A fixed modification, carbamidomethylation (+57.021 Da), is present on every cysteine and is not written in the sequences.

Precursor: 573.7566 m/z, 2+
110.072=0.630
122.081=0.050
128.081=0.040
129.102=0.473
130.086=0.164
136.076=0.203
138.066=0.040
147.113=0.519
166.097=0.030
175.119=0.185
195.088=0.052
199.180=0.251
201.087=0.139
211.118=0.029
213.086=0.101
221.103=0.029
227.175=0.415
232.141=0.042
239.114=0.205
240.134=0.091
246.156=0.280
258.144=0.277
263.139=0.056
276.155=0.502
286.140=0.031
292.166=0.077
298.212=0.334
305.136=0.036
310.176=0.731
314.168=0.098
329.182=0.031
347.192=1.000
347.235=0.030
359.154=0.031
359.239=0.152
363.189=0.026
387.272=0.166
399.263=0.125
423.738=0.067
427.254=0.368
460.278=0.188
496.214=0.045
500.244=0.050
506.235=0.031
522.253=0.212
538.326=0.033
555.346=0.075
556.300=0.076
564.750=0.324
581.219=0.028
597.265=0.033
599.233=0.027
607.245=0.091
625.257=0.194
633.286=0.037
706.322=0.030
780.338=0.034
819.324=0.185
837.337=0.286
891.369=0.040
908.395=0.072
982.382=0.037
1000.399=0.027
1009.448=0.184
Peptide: HTQEEPDYK, confident
Formula: C49H71N13O19 | Mass error: -0.2 ppm | Intensity explained: 48% | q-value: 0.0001 | Measured neutral mass: 1145.499 Da | Stretches of unproven order: P6-D7
Assignments: {"immonium H": 110.072, "y(1)-H2O": 129.102, "y(1)-NH3": 130.086, "immonium Y": 136.076, "y(1)": 147.113, "a(2)": 211.118, "int PD": 213.086, "b(2)-H2O": 221.103, "b(2)": 239.114, "y(2)-H2O": 292.166, "y(2)": 310.176, "int TQE": 359.154, "b(4)": 496.214, "y(4)": 522.253, "parent-H2O²⁺": 564.750, "a(5)": 597.265, "b(5)-H2O": 607.245, "b(5)": 625.257, "y(5)-H2O": 633.286, "y(6)": 780.338, "b(7)-H2O": 819.324, "b(7)": 837.337, "y(7)-NH3": 891.369, "y(7)": 908.395, "b(8)-H2O": 982.382, "b(8)": 1000.399, "y(8)": 1009.448}

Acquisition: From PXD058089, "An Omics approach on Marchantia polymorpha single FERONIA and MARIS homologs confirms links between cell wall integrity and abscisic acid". Source organism: Marchantia polymorpha. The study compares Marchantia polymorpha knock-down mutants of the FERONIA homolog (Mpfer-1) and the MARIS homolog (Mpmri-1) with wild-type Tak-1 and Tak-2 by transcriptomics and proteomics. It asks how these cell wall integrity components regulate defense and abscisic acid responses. Sample details: run type: fraction series; material: thallus with rhizoids; pooled conditions: Tak-1, Tak-2, Mpfer-1, Mpmri-1; extract: strong cation exchange fractionation; fraction: SCX fraction 6. The digestion used trypsin. For these measurements the instrument was Q Exactive Plus and fragmentation was done by HCD.